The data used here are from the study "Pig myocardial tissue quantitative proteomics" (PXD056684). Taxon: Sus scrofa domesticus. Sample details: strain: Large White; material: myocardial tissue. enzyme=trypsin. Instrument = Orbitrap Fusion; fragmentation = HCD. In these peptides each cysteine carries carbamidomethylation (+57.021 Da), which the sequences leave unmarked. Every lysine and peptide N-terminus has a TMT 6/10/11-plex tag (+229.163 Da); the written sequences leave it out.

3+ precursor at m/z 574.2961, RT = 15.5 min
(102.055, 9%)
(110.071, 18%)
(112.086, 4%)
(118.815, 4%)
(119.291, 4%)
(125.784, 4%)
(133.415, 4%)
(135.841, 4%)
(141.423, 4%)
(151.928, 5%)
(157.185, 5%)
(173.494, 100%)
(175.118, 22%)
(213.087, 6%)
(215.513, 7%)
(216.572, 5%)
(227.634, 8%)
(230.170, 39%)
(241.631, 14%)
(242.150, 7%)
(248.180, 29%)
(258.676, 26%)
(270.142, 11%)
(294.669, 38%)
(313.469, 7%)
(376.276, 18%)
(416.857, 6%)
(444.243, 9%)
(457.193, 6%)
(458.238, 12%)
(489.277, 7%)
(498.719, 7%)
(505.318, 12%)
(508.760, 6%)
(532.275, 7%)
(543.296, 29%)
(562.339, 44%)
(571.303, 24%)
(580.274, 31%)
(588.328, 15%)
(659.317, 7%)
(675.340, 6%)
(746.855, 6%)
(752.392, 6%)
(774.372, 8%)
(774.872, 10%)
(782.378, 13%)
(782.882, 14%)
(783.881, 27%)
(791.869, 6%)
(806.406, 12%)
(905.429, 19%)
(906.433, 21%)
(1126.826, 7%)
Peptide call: SRDPTEEDGEK
Assignment confidence: firm, 99%
Could also be: nothing close
Precursor mass error: -0.9 ppm
Intensity explained: 34%
Measured neutral mass: 1719.866 Da
Residues whose order the peaks leave open: S1-D3, P4-E6, E7-D8
Labelled peaks: {"y1": 376.276, "y2": 505.318, "y3": 562.339, "y5": 806.406, "b3": 588.328, "b3++": 294.669, "b6++": 458.238, "b8++": 580.274, "b3-NH3": 571.303, "PTEE internal": 457.193, "E immonium": 102.055, "R-NH3 immonium": 112.086, "whole tag": 230.170}